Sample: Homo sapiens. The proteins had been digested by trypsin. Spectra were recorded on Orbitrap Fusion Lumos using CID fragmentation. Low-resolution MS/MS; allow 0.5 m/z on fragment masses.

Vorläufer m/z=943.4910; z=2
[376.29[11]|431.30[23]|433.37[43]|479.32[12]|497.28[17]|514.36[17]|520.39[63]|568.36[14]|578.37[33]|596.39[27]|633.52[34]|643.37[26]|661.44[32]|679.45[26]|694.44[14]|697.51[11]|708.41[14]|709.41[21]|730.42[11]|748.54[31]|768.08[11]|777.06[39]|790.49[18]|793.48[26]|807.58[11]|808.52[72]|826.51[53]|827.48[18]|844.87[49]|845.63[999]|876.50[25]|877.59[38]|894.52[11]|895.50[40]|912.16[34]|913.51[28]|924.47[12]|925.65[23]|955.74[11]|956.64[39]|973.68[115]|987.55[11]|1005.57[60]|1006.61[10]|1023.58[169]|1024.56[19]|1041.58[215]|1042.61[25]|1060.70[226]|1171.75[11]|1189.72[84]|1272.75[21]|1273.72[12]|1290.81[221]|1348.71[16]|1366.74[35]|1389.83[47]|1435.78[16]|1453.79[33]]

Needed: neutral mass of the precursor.
Evaluating 2 × (m/z − 1.00728) gives 1884.967 Da.

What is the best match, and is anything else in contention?
FSVYVTESQPDLSGK[+229.1629] (confident)

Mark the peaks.
433.37 = y2, 520.39 = y3, 633.52 = y4, 748.54 = y5, 845.63 = y6, 973.68 = y7, 1060.70 = y8, 1189.72 = y9, 1290.81 = y10, 1389.83 = y11, 777.06 = y12^2, 596.39 = b5, 826.51 = b7, 913.51 = b8, 1041.58 = b9, 1366.74 = b12, 1453.79 = b13, 956.64 = y7-NH3, 1272.75 = y10-H2O, 578.37 = b5-H2O, 679.45 = b6-H2O, 808.52 = b7-H2O, 895.50 = b8-H2O, 1023.58 = b9-H2O, 1348.71 = b12-H2O, 1435.78 = b13-H2O

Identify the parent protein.
Translation initiation factor eIF2B subunit alpha (EIF2B1, Q14232), residues 148 to 162.

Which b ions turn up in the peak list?
b5, b7, b8, b9, b12 and b13.